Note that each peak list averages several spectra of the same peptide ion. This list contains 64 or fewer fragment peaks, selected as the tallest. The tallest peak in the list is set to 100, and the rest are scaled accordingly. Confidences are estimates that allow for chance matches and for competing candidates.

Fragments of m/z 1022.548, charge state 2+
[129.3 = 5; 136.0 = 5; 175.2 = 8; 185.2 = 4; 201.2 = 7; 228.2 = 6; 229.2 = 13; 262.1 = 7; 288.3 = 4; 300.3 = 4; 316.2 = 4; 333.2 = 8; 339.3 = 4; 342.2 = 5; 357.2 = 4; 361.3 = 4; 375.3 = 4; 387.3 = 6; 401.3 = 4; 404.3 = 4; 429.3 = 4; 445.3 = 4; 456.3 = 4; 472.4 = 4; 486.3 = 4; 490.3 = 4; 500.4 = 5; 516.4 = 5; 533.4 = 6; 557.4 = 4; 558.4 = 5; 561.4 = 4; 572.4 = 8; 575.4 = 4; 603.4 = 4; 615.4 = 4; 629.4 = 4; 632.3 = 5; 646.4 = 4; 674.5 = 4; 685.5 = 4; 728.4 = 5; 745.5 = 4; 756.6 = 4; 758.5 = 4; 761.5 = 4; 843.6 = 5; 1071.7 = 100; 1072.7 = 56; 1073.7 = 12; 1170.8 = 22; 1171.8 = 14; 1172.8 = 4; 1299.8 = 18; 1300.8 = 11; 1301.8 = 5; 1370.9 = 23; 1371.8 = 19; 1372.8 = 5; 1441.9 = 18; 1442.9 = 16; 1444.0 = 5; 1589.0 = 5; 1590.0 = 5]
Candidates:
1. VEINFAAEVPMSAIGQVIR, probability 0.99
PTMs: none
Chemical formula: C91H150N24O27S
Intensity explained: 70%
Cleavages seen: 15 of 18
Order taken from the database: V1-E2, P10-M11, G15-Q16
Ion assignments: 175.2 (y1) | 288.3 (y2) | 387.3 (y3) | 572.4 (y5) | 685.5 (y6) | 756.6 (y7) | 843.6 (y8) | 1071.7 (y10) | 1170.8 (y11) | 1299.8 (y12) | 1370.9 (y13) | 1441.9 (y14) | 1589.0 (y15) | 229.2 (b2) | 342.2 (b3) | 456.3 (b4) | 603.4 (b5) | 674.5 (b6) | 745.5 (b7) | 728.4 (b7-NH3) | 201.2 (a2) | 575.4 (a5) | 646.4 (a6) | 1072.7 (y10 isotope) | 1171.8 (y11 isotope) | 1300.8 (y12 isotope) | 1371.8 (y13 isotope) | 1442.9 (y14 isotope) | 1590.0 (y15 isotope)

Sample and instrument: Source species: Zea mays. Frag. method: HCD. Fragment tolerance: 0.5 m/z.